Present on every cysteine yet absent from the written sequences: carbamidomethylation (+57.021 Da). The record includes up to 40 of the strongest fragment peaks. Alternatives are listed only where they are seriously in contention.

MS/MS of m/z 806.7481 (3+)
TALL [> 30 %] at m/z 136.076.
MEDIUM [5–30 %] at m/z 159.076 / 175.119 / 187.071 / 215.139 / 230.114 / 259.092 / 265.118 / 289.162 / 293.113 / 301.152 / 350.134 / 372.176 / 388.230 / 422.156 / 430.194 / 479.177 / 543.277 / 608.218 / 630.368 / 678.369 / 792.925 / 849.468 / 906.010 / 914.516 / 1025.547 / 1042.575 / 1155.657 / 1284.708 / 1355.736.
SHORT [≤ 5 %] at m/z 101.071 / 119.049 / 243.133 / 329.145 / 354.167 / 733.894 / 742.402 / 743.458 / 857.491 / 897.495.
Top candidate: DAYEELLTQAEIQGNINKVNR 99%
Modified residues: none
Elemental formula: C103H168N30O37
Calculated mass: 2417.2187 Da
Intensity explained: 98%
Bonds covered: 18 of 20
Protein match: Ras GTPase-activating-like protein IQGAP2 (IQGAP2, Q13576)
Precursor neutral mass: 2417.222 Da
Order taken from the database: D1-A2, N17-K18
Identified fragments: 175.119 (y1) | 289.162 (y2) | 388.230 (y3) | 630.368 (y5) | 743.458 (y6) | 857.491 (y7) | 914.516 (y8) | 1042.575 (y9) | 1155.657 (y10) | 1284.708 (y11) | 1355.736 (y12) | 678.369 (y12++) | 742.402 (y13++) | 792.925 (y14++) | 849.468 (y15++) | 906.010 (y16++) | 187.071 (b2) | 350.134 (b3) | 479.177 (b4) | 608.218 (b5) | 897.495 (y8-NH3) | 1025.547 (y9-NH3) | 733.894 (y13-NH3++) | 159.076 (a2) | 215.139 (internal-LT) | 230.114 (internal-TQ) | 243.133 (internal-EL) | 259.092 (internal-EE) | 265.118 (internal-YE-CO) | 293.113 (internal-YE) | 301.152 (internal-TQA) | 329.145 (internal-QAE) | 354.167 (internal-EEL-H2O) | 372.176 (internal-EEL) | 422.156 (internal-YEE) | 430.194 (internal-TQAE) | 101.071 (imm(Q)) | 136.076 (imm(Y))

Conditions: This one is from Homo sapiens. The peptides result from digestion with trypsin. Fragmented by HCD.